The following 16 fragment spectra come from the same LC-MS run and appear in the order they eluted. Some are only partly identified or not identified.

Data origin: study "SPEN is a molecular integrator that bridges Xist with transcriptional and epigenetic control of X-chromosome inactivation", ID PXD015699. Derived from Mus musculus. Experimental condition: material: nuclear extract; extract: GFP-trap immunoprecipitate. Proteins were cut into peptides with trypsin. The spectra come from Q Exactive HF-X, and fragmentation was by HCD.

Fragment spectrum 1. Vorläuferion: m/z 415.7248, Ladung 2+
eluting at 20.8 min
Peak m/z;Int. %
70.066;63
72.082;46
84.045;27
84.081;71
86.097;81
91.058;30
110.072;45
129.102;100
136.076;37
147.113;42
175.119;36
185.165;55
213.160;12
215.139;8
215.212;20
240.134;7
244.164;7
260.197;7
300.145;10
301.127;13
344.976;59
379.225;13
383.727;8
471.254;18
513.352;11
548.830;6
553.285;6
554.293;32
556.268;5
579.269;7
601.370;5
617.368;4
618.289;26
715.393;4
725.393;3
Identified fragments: {"y4": 471.254, "y5 +M(+15.99)": 618.289, "b2 +VI": 213.160, "y5-64": 554.293, "a2": 185.165, "prec-64^2": 383.727, "imm. V": 72.082, "imm. L/I": 86.097}
Proposed peptide: VIM(+15.99)ATNR(+10.01) (20%) / VLM(+15.99)ATNR(+10.01) (5%)
Mass alone cannot separate the I and L versions.

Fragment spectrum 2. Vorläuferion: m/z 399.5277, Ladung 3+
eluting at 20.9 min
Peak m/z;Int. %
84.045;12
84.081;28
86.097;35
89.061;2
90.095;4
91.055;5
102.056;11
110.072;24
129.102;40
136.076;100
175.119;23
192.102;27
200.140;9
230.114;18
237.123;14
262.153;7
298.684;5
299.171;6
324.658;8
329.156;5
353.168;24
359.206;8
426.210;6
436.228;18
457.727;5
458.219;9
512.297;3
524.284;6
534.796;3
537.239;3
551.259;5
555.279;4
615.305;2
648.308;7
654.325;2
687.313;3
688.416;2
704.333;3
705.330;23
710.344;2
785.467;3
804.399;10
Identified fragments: {"y2 +NR(+10.01)": 299.171, "y3 +H": 436.228, "y4 +D": 551.259, "y5 +P": 648.308, "y5^2": 324.658, "y6 +G": 705.330, "y6^2": 353.168, "y7 +V": 804.399, "y6-18": 687.313, "y8-18^2": 457.727, "y8-17^2": 458.219, "a2": 237.123, "int(TQ)": 230.114, "imm. Q-17": 84.045, "imm. H": 110.072, "imm. Y": 136.076}
Proposed peptide: YTQVGPDHNR(+10.01) (99%)
Modifications: a heavy SILAC label on R10 | Molecular formula: C44[13C]6H75N13[15N]4O17 | Monoisotopic mass: 1195.5610 Da | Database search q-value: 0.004

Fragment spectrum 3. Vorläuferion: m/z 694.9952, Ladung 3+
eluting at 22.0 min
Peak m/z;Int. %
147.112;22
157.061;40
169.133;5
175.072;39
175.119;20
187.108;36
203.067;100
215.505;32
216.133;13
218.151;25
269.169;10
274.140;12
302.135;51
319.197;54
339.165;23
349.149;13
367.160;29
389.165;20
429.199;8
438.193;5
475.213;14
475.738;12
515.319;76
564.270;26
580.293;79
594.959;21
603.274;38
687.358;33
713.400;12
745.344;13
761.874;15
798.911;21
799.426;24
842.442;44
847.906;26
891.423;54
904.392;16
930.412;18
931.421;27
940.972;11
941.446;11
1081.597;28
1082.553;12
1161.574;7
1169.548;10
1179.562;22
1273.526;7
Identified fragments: {"y1 +K": 147.112, "y2 +A": 218.151, "y3 +T": 319.197, "y5 +PV": 515.319, "y11": 1179.562, "y14^2 +SKQ": 761.874, "y16^2 +GD": 847.906, "y17^2 +S": 891.423, "y18^2 +V": 940.972, "b2 +SD": 203.067, "b3 +V": 302.135, "b4 +S": 389.165, "b9": 904.392, "y11-98": 1081.597, "y11-18": 1161.574, "y16-98^2": 798.911, "y17-98^2": 842.442, "a2": 175.072, "a3": 274.140, "int(VS)": 187.108, "int(SK)": 216.133}
Proposed peptide: SDVSGDSKQPTKGNS(+79.97)PVTAK (85%)
Modifications: phosphorylation on S15 | Molecular formula: C82H140N25O36P | Monoisotopic mass: 2081.9630 Da

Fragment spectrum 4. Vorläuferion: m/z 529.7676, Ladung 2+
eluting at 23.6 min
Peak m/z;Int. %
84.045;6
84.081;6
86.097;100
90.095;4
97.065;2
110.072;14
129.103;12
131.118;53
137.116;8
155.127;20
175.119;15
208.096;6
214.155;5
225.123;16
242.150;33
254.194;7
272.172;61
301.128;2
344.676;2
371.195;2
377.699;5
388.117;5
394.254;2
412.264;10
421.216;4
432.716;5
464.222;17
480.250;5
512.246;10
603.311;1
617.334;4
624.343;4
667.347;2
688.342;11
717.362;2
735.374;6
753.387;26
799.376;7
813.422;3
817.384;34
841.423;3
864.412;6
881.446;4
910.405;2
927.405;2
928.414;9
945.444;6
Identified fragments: {"y1 +K(+8.01)": 155.127, "y2 +V": 254.194, "y4 +SA": 412.264, "y6 +M(+15.99)E": 688.342, "y6^2": 344.676, "y7 +E": 817.384, "y8 +Q": 945.444, "b2 +LQ": 242.150, "b3 +E": 371.195, "y1-18": 137.116, "y4-18": 394.254, "y6-64": 624.343, "y7-64": 753.387, "y7-18": 799.376, "y8-64": 881.446, "y8-17": 928.414, "y8-18^2": 464.222, "b2-17": 225.123, "a2": 214.155, "imm. E-18": 84.045, "imm. L/I": 86.097}
Proposed peptide: LQEM(+15.99)ESAVK(+8.01) (99%)
Modifications: oxidation on M4 and a heavy SILAC label on K9 | Molecular formula: C37[13C]6H75N9[15N]2O17S | Monoisotopic mass: 1057.5205 Da | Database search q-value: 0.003

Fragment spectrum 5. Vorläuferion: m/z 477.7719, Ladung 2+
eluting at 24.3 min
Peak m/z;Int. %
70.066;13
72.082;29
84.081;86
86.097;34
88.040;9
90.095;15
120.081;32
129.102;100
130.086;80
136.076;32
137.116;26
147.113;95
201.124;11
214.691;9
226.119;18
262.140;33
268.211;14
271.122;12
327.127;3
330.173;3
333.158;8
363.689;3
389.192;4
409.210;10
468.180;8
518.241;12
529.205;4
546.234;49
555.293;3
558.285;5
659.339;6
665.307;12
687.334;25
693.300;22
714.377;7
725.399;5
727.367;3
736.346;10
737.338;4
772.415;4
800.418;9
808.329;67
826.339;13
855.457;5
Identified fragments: {"y2 +LK(+8.01)": 268.211, "b5": 687.334, "b6 +L": 800.418, "y1-18": 137.116, "a5": 659.339, "imm. V": 72.082, "imm. L/I": 86.097, "imm. Y": 136.076}
Proposed peptide: VYR(+10.01)EELK(+8.01) (75%)

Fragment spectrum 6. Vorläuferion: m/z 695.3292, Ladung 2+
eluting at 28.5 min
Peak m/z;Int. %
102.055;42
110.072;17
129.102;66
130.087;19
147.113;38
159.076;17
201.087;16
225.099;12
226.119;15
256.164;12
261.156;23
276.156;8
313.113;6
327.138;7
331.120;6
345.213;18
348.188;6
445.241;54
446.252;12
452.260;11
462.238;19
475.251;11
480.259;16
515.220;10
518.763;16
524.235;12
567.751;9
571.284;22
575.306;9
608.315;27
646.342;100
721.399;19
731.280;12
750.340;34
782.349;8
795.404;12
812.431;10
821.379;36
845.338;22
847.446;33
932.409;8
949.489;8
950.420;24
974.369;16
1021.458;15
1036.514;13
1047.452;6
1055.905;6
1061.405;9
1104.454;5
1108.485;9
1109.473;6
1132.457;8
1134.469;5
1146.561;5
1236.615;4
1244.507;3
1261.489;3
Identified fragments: {"y1 +K": 147.113, "y2 +N": 261.156, "y3 +S": 348.188, "y4 +P": 445.241, "y7 +LGS(+79.97)": 782.349, "y9^2 +HQ": 524.235, "y10^2 +S": 567.751, "b3 +AAL": 256.164, "b5 +SH": 480.259, "b6 +Q": 608.315, "b7 +L": 721.399, "y1-18": 129.102, "y1-17": 130.087, "y6-98": 571.284, "y8-98": 812.431, "y9-98": 949.489, "y9-98^2": 475.251, "y10-98": 1036.514, "y10-98^2": 518.763, "y11-98^2": 575.306, "b9-98": 847.446, "a5": 452.260, "prec-98^2": 646.342, "int(SH)": 225.099, "imm. H": 110.072}
Proposed peptide: AALSHQLGS(+79.97)PSNK (98%)
Modifications: phosphorylation on S9 | Molecular formula: C55H93N18O22P | Monoisotopic mass: 1388.6449 Da | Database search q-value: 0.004

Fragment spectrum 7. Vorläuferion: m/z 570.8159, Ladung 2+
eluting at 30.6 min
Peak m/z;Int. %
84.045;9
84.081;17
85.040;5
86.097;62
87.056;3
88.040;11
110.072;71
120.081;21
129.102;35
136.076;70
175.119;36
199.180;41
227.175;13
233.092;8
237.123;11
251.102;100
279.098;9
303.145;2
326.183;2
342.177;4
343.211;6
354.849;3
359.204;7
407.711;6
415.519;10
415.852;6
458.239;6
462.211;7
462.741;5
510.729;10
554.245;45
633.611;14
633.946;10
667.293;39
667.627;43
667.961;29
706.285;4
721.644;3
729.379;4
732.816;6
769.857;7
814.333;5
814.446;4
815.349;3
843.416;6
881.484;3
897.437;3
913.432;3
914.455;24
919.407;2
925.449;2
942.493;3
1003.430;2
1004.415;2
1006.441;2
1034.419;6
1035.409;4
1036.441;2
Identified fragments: {"y6": 729.379, "y7 +N": 843.416, "y8 +A": 914.455, "b2 +LI": 227.175, "y8-17": 897.437, "a2": 199.180, "imm. E-18": 84.045, "imm. L/I": 86.097, "imm. N": 87.056}
Proposed peptide: LIANNTTVER(+10.01) (30%)

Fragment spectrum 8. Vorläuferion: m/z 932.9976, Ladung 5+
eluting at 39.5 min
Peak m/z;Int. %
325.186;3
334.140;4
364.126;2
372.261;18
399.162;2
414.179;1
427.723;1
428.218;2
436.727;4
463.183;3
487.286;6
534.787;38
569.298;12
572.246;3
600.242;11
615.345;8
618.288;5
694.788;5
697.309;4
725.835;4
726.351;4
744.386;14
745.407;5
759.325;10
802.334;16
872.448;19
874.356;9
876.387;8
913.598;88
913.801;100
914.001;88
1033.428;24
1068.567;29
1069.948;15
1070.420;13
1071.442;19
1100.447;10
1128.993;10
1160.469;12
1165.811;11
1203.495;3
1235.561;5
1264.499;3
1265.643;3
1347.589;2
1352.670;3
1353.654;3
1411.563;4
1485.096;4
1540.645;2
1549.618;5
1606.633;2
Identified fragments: {"y3 +KPK": 372.261, "y4 +D": 487.286, "y5 +Q": 615.345, "y6 +E": 744.386, "y7 +Q": 872.448, "y7^2": 436.727, "y9 +PV": 1068.567, "y9^2": 534.787, "y10 +S(+79.97)": 1235.561, "y10^2": 618.288, "y12^2 +SQ": 725.835, "y19^2": 1128.993, "b3 +GEF": 334.140, "b4 +E": 463.183, "b5 +H": 600.242, "b12^2": 694.788, "b19^2": 1069.948, "b20^3 +H": 759.325, "b21^3 +E": 802.334, "b25^2": 1411.563, "b26^2 +F": 1485.096, "y7-18^2": 427.723, "y7-17^2": 428.218, "y10-98^2": 569.298, "y11-98": 1265.643, "y12-98": 1352.670, "a5": 572.246, "int(PVQ)": 325.186, "int(S(+79.97)PV)": 364.126, "int(FEH)": 414.179}
Proposed peptide: GEFEHSETREGETQSGTFEHESQSDFQNSQS(+79.97)PVQEQDKPK (90%)
Modifications: phosphorylation on S31 | Molecular formula: C190H283N56O80P | Monoisotopic mass: 4659.9536 Da | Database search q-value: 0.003

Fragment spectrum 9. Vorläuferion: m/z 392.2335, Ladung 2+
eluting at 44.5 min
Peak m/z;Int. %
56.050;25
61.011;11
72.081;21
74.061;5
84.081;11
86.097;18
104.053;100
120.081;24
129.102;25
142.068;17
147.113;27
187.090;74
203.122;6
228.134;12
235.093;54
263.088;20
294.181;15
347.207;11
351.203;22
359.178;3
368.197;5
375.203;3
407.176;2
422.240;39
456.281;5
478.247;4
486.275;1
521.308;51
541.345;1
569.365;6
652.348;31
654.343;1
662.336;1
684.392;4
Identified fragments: {"y4": 456.281, "y5 +L": 569.365, "y6 +D": 684.392, "imm. V": 72.081, "imm. T": 74.061, "imm. L/I": 86.097}
Proposed peptide: VDLAVTR(+10.01) (70%)

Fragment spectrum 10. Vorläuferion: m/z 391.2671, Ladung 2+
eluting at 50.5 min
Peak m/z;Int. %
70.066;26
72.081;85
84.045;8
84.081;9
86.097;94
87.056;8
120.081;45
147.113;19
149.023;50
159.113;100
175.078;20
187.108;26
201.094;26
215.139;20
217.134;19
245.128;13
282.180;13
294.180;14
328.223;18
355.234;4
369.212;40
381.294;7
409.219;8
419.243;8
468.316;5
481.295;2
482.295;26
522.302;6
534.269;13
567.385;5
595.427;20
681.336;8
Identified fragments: no ion series assigned
Proposed peptide: none found

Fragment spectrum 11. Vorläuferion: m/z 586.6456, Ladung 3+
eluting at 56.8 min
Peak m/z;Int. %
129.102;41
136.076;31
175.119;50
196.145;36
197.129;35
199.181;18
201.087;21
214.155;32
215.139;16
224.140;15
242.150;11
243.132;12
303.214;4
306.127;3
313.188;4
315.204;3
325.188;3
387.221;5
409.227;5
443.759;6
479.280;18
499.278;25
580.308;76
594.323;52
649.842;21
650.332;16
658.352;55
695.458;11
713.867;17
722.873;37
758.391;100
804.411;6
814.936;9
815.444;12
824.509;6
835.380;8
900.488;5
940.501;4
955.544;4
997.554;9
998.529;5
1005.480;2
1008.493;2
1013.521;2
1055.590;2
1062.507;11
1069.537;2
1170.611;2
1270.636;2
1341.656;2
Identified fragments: {"y1 +R": 175.119, "y6^2": 387.221, "y7^2 +L": 443.759, "y8^2 +A": 479.280, "y10^2 +TE": 594.323, "y11^2 +Q": 658.352, "y12^2 +E": 722.873, "y13^2 +A": 758.391, "y14^2 +L": 814.936, "b2 +QL": 242.150, "b3 +A": 313.188, "y10-17": 1170.611, "y11-17^2": 649.842, "y12-18^2": 713.867, "b2-18": 224.140, "a2": 214.155, "prec-18^3": 580.308, "int(AE)": 201.087, "int(EI-28)": 215.139, "int(EI)": 243.132, "y14^2 13C": 815.444}
Proposed peptide: QLAEQTEALAREIER at M+1 (99%)
Modifications: none | Molecular formula: C73H125N23O27 | Monoisotopic mass: 1755.9115 Da | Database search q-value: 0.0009

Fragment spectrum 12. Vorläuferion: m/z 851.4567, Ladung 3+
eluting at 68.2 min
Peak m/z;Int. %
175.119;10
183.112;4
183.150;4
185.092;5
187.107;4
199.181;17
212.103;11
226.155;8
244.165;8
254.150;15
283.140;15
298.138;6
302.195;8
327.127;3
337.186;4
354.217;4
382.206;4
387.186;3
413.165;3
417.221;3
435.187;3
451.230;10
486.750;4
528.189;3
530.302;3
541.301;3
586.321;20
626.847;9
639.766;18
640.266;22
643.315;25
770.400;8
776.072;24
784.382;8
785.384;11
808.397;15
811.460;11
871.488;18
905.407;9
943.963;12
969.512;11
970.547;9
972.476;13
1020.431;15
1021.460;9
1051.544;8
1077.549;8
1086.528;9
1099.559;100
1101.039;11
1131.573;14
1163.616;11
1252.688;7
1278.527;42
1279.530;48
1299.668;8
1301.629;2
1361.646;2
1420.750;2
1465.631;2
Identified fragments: {"y5": 586.321, "y8 +ATL": 871.488, "y9 +V": 970.547, "y12 +PNA": 1252.688, "y12^2": 626.847, "b11": 1131.573, "b13 +PA": 1299.668}
Proposed peptide: LEMSGSKEVGIPAPNAVATLPDNIK at M+1 (60%)

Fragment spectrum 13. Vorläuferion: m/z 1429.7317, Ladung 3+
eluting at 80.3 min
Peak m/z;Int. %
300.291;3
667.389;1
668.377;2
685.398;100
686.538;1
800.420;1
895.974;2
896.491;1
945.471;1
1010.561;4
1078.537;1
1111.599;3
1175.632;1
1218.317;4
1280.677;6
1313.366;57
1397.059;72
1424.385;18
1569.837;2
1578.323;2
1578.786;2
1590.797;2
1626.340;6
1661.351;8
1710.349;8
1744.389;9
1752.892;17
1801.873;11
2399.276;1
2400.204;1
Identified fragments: {"y6": 685.398, "y7 +D": 800.420, "y9 +PL": 1010.561, "y10 +T": 1111.599, "y23": 2399.276, "y29^2": 1569.837, "b32^2": 1744.389, "b33^2 +D": 1801.873, "y6-18": 667.389, "y6-17": 668.377, "y8-17": 896.491, "b16-98^2": 895.974, "b33-98^2": 1752.892, "prec-98^3": 1397.059}
Proposed peptide: S(+79.97)PSPSVRTQETILQQRPSVFQGTNGTSVITPLDPTAQLR (25%) / SPS(+79.97)PSVRTQETILQQRPSVFQGTNGTSVITPLDPTAQLR (25%) / SPSPS(+79.97)VRTQETILQQRPSVFQGTNGTSVITPLDPTAQLR (5%)
The fragments leave the site open.

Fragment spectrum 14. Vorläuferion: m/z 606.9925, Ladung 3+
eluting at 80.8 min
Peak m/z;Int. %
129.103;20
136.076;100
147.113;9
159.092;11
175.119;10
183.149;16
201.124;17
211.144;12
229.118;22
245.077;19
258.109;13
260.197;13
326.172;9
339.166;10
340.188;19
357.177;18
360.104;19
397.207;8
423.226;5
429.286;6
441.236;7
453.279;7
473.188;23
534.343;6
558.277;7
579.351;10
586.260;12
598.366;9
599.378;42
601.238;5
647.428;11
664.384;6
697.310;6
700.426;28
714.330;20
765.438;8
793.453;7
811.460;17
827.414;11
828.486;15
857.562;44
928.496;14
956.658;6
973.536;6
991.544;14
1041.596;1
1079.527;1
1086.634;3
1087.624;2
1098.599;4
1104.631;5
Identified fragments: {"y1 +K": 147.113, "y2 +L": 260.197, "y5 +PLE": 599.378, "y6 +T": 700.426, "y7 +Q": 828.486, "y8 +Y": 991.544, "y9 +L": 1104.631, "b2 +LD": 229.118, "b4 +ED": 473.188, "b6 +LQ": 714.330, "b7 +L": 827.414, "y1-18": 129.103, "y7-17": 811.460, "y8-18": 973.536, "y11-18^2": 664.384, "b6-17": 697.310, "a2": 201.124, "int(PL-28)": 183.149, "int(PL)": 211.144, "int(DE)": 245.077, "int(PLE)": 340.188, "int(DLQ)": 357.177, "int(DED)": 360.104, "int(TPLE)": 441.236, "imm. Y": 136.076}
Proposed peptide: LDEDLQLYQTPLELK at M+1 (99%)
Modifications: none | Molecular formula: C82H132N18O28 | Monoisotopic mass: 1816.9458 Da | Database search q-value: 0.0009

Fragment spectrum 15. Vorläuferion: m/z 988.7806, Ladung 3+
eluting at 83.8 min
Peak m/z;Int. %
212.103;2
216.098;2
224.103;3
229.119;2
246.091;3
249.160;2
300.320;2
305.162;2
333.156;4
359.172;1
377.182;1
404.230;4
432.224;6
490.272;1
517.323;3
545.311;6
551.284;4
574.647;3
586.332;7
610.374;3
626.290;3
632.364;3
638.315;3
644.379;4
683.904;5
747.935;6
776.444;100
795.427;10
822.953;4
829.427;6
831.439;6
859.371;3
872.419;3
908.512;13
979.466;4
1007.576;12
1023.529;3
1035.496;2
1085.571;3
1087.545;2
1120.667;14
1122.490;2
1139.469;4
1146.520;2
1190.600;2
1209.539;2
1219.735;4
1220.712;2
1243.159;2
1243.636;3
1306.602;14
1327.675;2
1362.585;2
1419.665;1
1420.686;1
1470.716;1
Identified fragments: {"y5": 551.284, "y6 +S": 638.315, "y8 +SF": 872.419, "y9 +Y": 1035.496, "y10 +S": 1122.490, "y11 +S": 1209.539, "y12 +P": 1306.602, "y13 +L": 1419.665, "b10": 1139.469, "b13-18": 1362.585}
Proposed peptide: GMPAVM(+15.99)MQNYPGSYLPSSYSFSPYGSK at M+2 (35%) / GMPAVMM(+15.99)QNYPGSYLPSSYSFSPYGSK at M+2 (30%) / GM(+15.99)PAVMMQNYPGSYLPSSYSFSPYGSK at M+2 (15%)
The fragments leave the site open.

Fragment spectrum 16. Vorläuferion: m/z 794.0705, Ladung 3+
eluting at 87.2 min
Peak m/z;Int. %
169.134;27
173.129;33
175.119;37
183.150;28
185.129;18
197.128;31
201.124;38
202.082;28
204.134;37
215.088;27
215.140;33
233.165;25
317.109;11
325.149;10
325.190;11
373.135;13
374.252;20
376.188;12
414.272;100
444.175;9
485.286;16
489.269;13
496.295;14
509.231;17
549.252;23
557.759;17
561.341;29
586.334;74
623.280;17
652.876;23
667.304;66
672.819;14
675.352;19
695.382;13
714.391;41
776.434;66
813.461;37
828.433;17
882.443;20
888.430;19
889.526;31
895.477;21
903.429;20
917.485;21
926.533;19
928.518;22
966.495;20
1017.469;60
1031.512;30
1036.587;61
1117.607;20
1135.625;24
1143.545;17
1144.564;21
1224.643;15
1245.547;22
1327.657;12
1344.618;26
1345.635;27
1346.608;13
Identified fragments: {"y2 +GK": 204.134, "y4 +PL": 414.272, "y5 +F": 561.341, "y7 +SQ": 776.434, "y8 +L": 889.526, "y9 +F": 1036.587, "b2 +NS": 202.082, "b3 +N(+0.98)": 317.109, "b8": 903.429, "b9 +N": 1017.469, "b9^2": 509.231, "b10^2 +P": 557.759, "b11 +M": 1245.547, "b11^2": 623.280, "b12 +V": 1344.618, "b12^2": 672.819, "b10-17^2": 549.252, "int(PMVFLS)": 675.352}
Proposed peptide: NSN(+0.98)LSERTNPMVFLSQFPLGK (90%) / N(+0.98)SNLSERTNPMVFLSQFPLGK (5%)
The fragments leave the site open.
Modifications: deamidation on N3 | Molecular formula: C105H166N28O33S | Monoisotopic mass: 2379.1893 Da | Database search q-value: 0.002